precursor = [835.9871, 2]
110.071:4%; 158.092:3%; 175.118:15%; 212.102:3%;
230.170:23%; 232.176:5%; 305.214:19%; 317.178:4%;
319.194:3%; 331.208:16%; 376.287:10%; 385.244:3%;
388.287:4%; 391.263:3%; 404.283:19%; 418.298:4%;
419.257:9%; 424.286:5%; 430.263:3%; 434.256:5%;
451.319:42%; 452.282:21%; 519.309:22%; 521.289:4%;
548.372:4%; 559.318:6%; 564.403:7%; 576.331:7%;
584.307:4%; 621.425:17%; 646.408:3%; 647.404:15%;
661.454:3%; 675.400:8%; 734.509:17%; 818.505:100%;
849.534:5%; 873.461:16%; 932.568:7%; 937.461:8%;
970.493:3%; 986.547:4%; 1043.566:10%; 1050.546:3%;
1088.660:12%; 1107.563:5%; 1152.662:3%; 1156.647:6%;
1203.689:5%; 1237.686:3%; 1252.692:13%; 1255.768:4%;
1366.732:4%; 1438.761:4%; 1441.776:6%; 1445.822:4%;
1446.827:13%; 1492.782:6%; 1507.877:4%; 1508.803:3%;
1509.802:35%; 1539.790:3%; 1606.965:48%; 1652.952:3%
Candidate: (+304.21)-VDGVM(+15.99)DLGIK(+304.21) [almost certain]
Molecular formula: C61[13C]14H129N13[15N]4O22S
Calculated monoisotopic mass: 1669.9570 Da
Cleavages seen: 9 of 9
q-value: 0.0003
Measured neutral mass: 1669.960 Da
Order taken from the database: none
Explained peaks: tag ion = 305.214, a1 = 376.287, b1 = 404.283, y1 = 451.319, b2 = 519.309, y2 = 564.403, b3 = 576.331, y3 = 621.425, a4 = 647.404, b4 = 675.400, y4 = 734.509, y5 = 849.534, b6-CH4SO = 873.461, y6-CH4SO = 932.568, b6 = 937.461, b7-CH4SO = 986.547, b8-CH4SO = 1043.566, b7 = 1050.546, y8-CH4SO = 1088.660, b8 = 1107.563, y8 = 1152.662, b9-CH4SO = 1156.647, y9-CH4SO = 1203.689

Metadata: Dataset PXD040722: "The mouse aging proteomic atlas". Sample: Mus musculus. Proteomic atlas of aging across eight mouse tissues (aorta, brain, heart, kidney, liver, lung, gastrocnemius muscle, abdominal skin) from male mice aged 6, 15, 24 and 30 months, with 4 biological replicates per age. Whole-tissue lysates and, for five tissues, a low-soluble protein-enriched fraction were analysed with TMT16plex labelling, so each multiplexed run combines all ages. Conditions of this sample: strain: C57BL/6J; genotype: wild type; mixed in run: ages 6, 15, 24 and 30 months. Protease for the digest: trypsin. The experiment used Orbitrap Fusion Lumos as its mass spectrometer.